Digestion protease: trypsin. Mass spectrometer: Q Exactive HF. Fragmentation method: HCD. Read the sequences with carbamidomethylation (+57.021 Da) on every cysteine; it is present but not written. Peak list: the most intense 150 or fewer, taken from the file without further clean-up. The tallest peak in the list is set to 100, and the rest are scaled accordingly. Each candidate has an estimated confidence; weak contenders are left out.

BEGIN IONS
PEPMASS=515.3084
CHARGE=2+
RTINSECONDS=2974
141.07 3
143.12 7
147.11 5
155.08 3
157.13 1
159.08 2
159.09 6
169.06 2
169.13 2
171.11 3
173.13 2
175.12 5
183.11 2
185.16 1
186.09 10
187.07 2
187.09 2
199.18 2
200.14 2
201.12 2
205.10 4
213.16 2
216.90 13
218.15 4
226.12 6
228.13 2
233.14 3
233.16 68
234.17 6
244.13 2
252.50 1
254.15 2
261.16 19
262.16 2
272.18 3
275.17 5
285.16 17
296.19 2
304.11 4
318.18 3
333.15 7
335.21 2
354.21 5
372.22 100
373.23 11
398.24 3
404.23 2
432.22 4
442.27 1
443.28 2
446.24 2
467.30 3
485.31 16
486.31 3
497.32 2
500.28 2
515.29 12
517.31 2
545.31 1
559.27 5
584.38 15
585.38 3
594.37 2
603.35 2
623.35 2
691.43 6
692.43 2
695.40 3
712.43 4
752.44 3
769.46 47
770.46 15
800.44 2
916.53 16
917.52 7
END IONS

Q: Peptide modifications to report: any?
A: Nope.

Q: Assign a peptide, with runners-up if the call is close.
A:
1. IFGQVIPGAK | 99%

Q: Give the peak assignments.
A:
- y1, 147.11
- int(PG), 155.08
- int(VI-CO), 185.16
- int(GQ), 186.09
- y2-H2O, 200.14
- y2-NH3, 201.12
- int(FG), 205.10
- int(VI), 213.16
- y2, 218.15
- int(PGA), 226.12
- int(QV), 228.13
- a2, 233.16
- a2 isotope, 234.17
- b2, 261.16
- b2 isotope, 262.16
- y3, 275.17
- int(GQV), 285.16
- b3, 318.18
- int(FGQ), 333.15
- y4-H2O, 354.21
- y4, 372.22
- y4 isotope, 373.23
- int(GQVI), 398.24
- int(FGQV), 432.22
- b4, 446.24
- y5, 485.31
- y5 isotope, 486.31
- a5, 517.31
- b5, 545.31
- y6, 584.38
- y6 isotope, 585.38
- y7-NH3, 695.40
- y7, 712.43
- y8-NH3, 752.44
- y8, 769.46
- y8 isotope, 770.46
- y9, 916.53
- y9 isotope, 917.52

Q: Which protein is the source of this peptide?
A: Prolactin (PRL, P01239), residues 163 to 172; the same sequence is also encoded elsewhere (other genes: 3).

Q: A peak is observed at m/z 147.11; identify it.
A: m/z: 147.11 | Ion: y1 | Description: the last residue (K), charge 1+